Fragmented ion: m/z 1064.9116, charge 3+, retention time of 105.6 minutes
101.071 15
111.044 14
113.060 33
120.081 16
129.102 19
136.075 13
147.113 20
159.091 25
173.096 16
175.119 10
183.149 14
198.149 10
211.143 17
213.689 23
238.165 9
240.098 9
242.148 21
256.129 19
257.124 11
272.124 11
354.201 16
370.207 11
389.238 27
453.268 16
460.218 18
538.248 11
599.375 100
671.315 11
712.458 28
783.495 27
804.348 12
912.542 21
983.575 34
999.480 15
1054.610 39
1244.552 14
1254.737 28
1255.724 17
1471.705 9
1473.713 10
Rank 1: SSVWTQDGPSAQILQQLVSLAAEALPILEK, 90%
Theoretical neutral mass: 3191.7078 Da | Precursor error: +1.6 ppm | Matched intensity: 71% | Cleavages seen: 12 of 29 | Measured neutral mass: 3191.713 Da | Order taken from the database: S1-W4, T5-D7, G8-Q12, I13-V18, S19-L20, P26-I27, L28-E29
Ions assigned: [(101.071, "imm. Q"), (129.102, "y1-H2O"), (147.113, "y1"), (159.091, "imm. W"), (183.149, "internal LP-CO"), (211.143, "internal LP"), (242.148, "internal QI"), (256.129, "b3-H2O"), (257.124, "internal QQ"), (272.124, "internal AAE"), (370.207, "internal LQQ"), (389.238, "y3"), (453.268, "internal PILE"), (460.218, "b4"), (599.375, "y5"), (671.315, "b6-H2O"), (712.458, "y6"), (783.495, "y7"), (804.348, "b7"), (912.542, "y8"), (983.575, "y9"), (1054.610, "y10"), (1244.552, "b12"), (1254.737, "y12")]

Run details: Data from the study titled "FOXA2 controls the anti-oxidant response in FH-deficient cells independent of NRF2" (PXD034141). Sample organism: Mus musculus. Recorded for this sample: strain: Fh1-/- clone 1 cell line; material: cells; genotype: Fh1 knockout; time: 48 hours culture; extract: RIME immunoprecipitation, on-bead tryptic digest. Proteins were subjected to digestion with trypsin. The measurements used Q Exactive HF as the mass spectrometer and HCD for fragmentation.